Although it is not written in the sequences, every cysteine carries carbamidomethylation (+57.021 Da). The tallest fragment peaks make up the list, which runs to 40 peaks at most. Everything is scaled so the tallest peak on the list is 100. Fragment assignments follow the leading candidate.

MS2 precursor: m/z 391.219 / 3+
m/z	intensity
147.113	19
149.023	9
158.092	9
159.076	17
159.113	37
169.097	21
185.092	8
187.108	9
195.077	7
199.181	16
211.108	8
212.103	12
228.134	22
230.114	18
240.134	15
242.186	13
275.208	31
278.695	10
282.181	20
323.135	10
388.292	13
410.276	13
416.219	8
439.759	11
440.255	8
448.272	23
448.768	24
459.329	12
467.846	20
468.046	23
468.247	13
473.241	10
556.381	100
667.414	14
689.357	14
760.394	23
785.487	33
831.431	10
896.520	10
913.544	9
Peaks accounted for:
ion	m/z
y1	147.113
a2	199.181
y7 2+	416.219
y8 2+	473.241
y5	689.357
y6	760.394
y7	831.431
Peptide call: LLNAAQEREK
Posterior probability: 0.90
Close rivals: none in contention
Formula: C49H86N16O17 | Calculated monoisotopic mass: 1170.6357 Da | Bond coverage: 5 of 9 | From protein: DNA repair protein XRCC4 (XRCC4, Q13426) | Protein positions: 198-207 | Organism: Homo sapiens | Observed mass: 1170.635 Da | Order taken from the database: Q6-E9
Likely also present: ASVQTQPAIKK, 3+, precursor 390.90. Ions: b2 159.076, y2 275.208, y3 388.292, y4 459.329, y5 556.381, y7 785.487, y8 913.544

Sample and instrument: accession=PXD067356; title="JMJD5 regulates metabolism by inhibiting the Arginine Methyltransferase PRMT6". The study's record names Homo sapiens and Mus musculus. Sample details: genotype: JMJD5 catalytically dead mutant. Peptides were generated by digestion with trypsin. Setup: Orbitrap Fusion Lumos, HCD.